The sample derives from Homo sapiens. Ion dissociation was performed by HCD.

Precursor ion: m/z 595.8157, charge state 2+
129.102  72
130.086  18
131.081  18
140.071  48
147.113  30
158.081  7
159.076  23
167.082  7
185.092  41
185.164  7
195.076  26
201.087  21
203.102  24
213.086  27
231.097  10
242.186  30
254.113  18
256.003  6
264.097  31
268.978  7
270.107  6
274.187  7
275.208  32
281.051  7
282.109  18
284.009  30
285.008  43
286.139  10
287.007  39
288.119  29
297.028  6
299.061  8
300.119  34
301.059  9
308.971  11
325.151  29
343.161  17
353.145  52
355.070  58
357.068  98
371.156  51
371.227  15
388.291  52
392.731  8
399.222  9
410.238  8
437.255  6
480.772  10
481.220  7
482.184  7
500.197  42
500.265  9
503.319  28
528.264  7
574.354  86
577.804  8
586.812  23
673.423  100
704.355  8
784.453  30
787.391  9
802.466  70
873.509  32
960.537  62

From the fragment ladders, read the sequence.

Taking the precursor at m/z 595.8157 with its charge of 2+, we get a neutral mass of 1189.617 Da.

y ions, from the C-terminus, starting at water plus a proton (19.018):
y1 147.113: +128.095 = K
y2 275.208: +128.095 = K
y3 388.291: +113.083 = L/I
y4 503.319: +115.028 = D
y5 574.354: +71.035 = A
y6 673.423: +99.069 = V
y7 802.466: +129.043 = E
y8 873.509: +71.043 = A
y9 960.537: +87.028 = S
The gap from the last y ion to the whole peptide (MH+) is 230.09, which corresponds to tentatively E + T, order unknown

What the steps support is [230.09 Da]SAEVADLKK; they leave the rest open. Read L as L or I.

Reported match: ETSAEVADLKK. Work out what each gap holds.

The gap of 230.09 is ET, calculated 230.090.
Its calculated mass is 1189.619 Da, and the precursor gives 1189.617.

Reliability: 0.99
Fragment ions:
- y(1)-H2O, 129.102
- y(1)-NH3, 130.086
- int(SA-CO), 131.081
- y(1), 147.113
- int(SA), 159.076
- int(AE), 201.087
- a(2), 203.102
- b(2)-H2O, 213.086
- b(2), 231.097
- int(LK), 242.186
- int(SAE-H2O), 270.107
- y(2), 275.208
- int(VAD), 286.139
- int(SAE), 288.119
- b(3)-H2O, 300.119
- b(4)-H2O, 371.156
- y(3), 388.291
- y(7)-H2O++, 392.731
- int(VADL), 399.222
- y(8)++, 437.255
- y(9)++, 480.772
- b(5)-H2O, 500.197
- y(4), 503.319
- y(5), 574.354
- p-H2O++, 586.812
- y(6), 673.423
- y(7)-H2O, 784.453
- y(7), 802.466
- y(8), 873.509
- y(9), 960.537